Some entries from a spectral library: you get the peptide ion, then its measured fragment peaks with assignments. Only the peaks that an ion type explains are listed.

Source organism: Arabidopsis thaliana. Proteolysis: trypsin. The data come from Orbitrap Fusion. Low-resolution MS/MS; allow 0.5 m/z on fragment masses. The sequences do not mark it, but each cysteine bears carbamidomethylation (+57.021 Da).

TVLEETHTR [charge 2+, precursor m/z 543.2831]
157.15 5 y1-H2O
173.11 50 a2
175.14 12 y1
201.03 28 b2
276.17 5 y2
377.93 10 y6-H2O++
413.36 6 y3
443.32 45 b4 or y7++
514.28 19 y4
534.29 8 precursor-H2O++
643.38 24 y5
644.29 13 y5 iso1
754.41 9 y6-H2O
772.34 48 y6
773.40 17 y6 iso1
868.40 7 y7-NH3
885.45 100 y7
886.51 58 y7 iso1
Match confidence: 99%

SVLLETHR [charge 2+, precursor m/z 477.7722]
159.10 56 a2
175.13 13 y1
186.99 31 b2
300.18 14 b3
312.23 11 y2
328.22 14 y5++
413.13 25 y3
414.22 4 y3 iso1
525.33 9 y4-NH3 or b5-NH3
542.33 50 y4 or b5
637.33 2 y5-H2O
638.37 5 y5-NH3
655.36 63 y5
656.37 27 y5 iso1
750.47 6 y6-H2O
751.46 10 y6-NH3
768.43 100 y6
769.38 26 y6 iso1
Match confidence: 99%

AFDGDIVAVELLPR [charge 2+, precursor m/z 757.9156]
175.05 19 y1
191.19 20 a2
201.03 18 b2-H2O
219.06 13 b2
272.08 14 y2
334.21 14 b3
373.24 9 b4-H2O
385.33 11 y3
399.26 15 y7++
488.13 9 b5-H2O
498.23 22 y4
506.20 14 b5
591.29 15 a6
601.27 9 b6-H2O
619.33 16 b6
627.39 33 y5
726.54 29 y6
797.47 91 y7
798.44 35 y7 iso1
888.54 16 b9
896.53 100 y8
897.57 53 y8 iso1
1009.65 38 y9
1181.69 24 y11
1182.75 17 y11 iso1
1296.78 38 y12
1297.79 25 y12 iso1
Match confidence: 99%